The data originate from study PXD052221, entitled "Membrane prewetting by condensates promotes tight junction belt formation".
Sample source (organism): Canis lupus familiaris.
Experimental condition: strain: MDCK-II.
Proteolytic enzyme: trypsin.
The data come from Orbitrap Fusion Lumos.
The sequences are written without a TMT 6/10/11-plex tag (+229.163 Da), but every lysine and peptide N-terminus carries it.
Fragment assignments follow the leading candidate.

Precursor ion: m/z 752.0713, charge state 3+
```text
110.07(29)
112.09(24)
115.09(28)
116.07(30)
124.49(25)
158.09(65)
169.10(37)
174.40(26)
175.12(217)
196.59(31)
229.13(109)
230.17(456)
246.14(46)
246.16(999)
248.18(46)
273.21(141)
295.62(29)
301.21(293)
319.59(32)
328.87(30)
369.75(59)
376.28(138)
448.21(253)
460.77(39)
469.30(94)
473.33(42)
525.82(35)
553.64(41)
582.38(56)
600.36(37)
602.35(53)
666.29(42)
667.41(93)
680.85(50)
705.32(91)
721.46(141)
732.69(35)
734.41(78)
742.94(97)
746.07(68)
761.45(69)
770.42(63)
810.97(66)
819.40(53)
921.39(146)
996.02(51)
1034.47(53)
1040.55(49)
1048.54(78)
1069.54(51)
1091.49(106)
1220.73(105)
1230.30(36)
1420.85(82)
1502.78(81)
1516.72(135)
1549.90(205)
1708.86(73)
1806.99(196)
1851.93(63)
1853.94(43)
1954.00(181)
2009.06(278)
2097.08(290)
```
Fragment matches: [(175.12, "y1 +R"), (246.16, "y2 +A"), (448.21, "y4 +SD"), (705.32, "y7 +AAD"), (921.39, "y9 +SE"), (1034.47, "y10 +L"), (1091.49, "y11 +G"), (1516.72, "y16"), (1954.00, "y20"), (301.21, "b1 +A"), (469.30, "b3 +PA"), (582.38, "b4 +I"), (369.75, "b5(2+) +R"), (525.82, "b9(2+)"), (1220.73, "b11 +LG"), (667.41, "b12(2+) +L"), (1420.85, "b13 +S"), (1549.90, "b14 +E"), (810.97, "b15(2+) +A"), (1806.99, "b17 +AD"), (2009.06, "b19 +SD"), (1040.55, "b20(2+) +A"), (158.09, "y1-NH3"), (229.13, "y2-NH3"), (721.46, "b5-NH3"), (602.35, "b11-NH3(2+)"), (996.02, "b19-H2O(2+)"), (273.21, "a1"), (746.07, "precursor-H2O(3+)"), (169.10, "int(PA)"), (112.09, "imm(R-NH3)"), (230.17, "intact tag")]
Peptide matches: {"APAIRPGGTLGLSEAADSDAR": "secure"}
Modified residues: only the fixed ones
Calculated monoisotopic mass: 2253.1916 Da
Error: +0.2 ppm
Backbone bonds with an ion: 14 of 20
Precursor neutral mass: 2253.192 Da
Order not shown by the fragments: P2-A3, P6-T9, A16-D17, S18-D19